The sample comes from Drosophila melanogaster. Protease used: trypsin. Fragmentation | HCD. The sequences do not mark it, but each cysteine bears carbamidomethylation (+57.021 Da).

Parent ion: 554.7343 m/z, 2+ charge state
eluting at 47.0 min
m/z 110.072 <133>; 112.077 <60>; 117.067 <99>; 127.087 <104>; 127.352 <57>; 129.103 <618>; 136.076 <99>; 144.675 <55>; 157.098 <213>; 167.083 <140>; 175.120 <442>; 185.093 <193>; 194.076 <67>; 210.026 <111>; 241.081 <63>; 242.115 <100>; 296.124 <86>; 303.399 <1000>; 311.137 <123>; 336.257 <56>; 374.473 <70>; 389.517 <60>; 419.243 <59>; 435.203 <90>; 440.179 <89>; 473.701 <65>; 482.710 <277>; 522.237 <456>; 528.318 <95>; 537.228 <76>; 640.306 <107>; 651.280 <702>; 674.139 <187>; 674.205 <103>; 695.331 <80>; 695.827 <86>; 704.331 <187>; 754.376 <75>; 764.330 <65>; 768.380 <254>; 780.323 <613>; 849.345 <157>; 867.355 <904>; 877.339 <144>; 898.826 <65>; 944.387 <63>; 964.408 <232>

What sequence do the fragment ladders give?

The precursor m/z of 554.7343 at charge 2+ translates to a neutral mass of 1107.454 Da.

Start at 19.018 (water plus a proton) and follow the y series from the C-terminus:
y1 175.120: +156.102 = R
y3 435.203: +260.083 = tentatively E + M, order unknown
y4 522.237: +87.034 = S
y5 651.280: +129.043 = E
y6 780.323: +129.043 = E
y7 867.355: +87.032 = S
y8 964.408: +97.053 = P
What remains between the final y ion and the whole peptide (MH+)? 144.05 = tentatively G + S, order unknown

The steps fix <gap 144.05>PSEES<gap 260.083>R, where a mass stands for residues that they leave open.

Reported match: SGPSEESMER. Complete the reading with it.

144.05 Da is SG, whose residues add up to 144.053.
260.083 Da is ME, whose residues add up to 260.083.
Whole peptide: calculated 1107.450 Da, measured 1107.454.

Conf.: high, 99%
Fragment matches:
867.355,y7
651.280,y5
780.323,y6
522.237,y4
175.120,y1
482.710,y8^2
964.408,y8
157.098,internal PS-CO
185.093,internal PS
849.345,y7-H2O
167.083,internal PS-H2O
311.137,b4-H2O
242.115,b3
117.067,a2
435.203,y3
440.179,b5-H2O
473.701,y8-H2O^2